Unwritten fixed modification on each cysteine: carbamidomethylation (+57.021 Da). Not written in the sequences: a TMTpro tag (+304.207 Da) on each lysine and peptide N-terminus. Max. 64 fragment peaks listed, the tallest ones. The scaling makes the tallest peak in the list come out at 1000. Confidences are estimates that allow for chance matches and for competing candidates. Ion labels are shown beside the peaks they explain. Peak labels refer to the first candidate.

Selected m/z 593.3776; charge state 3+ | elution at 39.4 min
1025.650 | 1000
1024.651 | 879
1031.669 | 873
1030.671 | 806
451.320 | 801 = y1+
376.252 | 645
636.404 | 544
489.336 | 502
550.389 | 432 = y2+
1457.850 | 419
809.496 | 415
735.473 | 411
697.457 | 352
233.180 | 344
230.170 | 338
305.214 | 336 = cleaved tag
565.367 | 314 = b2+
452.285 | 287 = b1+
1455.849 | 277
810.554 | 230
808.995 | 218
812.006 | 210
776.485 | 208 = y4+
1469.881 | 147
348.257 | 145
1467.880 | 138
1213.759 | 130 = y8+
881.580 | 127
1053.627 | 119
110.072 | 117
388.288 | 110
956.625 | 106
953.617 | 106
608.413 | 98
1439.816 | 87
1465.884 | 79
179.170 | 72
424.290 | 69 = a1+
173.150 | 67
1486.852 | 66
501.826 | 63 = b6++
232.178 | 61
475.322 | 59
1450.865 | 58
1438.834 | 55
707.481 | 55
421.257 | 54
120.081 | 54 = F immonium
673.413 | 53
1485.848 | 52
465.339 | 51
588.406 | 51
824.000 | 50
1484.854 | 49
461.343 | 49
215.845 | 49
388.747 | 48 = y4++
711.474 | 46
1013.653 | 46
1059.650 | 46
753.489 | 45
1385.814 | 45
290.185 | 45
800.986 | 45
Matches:
#1 FIPLARPEVK: firm, 98%
PTMs: only the fixed ones; Molecular formula: C72[13C]14H142N16[15N]4O19; Bond coverage: 5 of 9; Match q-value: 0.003; Protein match: Deoxynucleoside triphosphate triphosphohydrolase SAMHD1 (SAMHD1, Q9Y3Z3); Location: 221-230; Precursor neutral mass: 1777.111 Da; Stretches of unproven order: P3-R6, P7-E8

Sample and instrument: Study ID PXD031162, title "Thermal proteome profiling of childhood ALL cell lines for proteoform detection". Sample origin: Homo sapiens. Sample conditions: material: cells; health: childhood B cell precursor acute lymphoblastic leukemia; extract: soluble protein after heat treatment; fraction: 56. The proteins underwent trypsin digestion. Fragmentation: HCD; instrument: Q Exactive HF.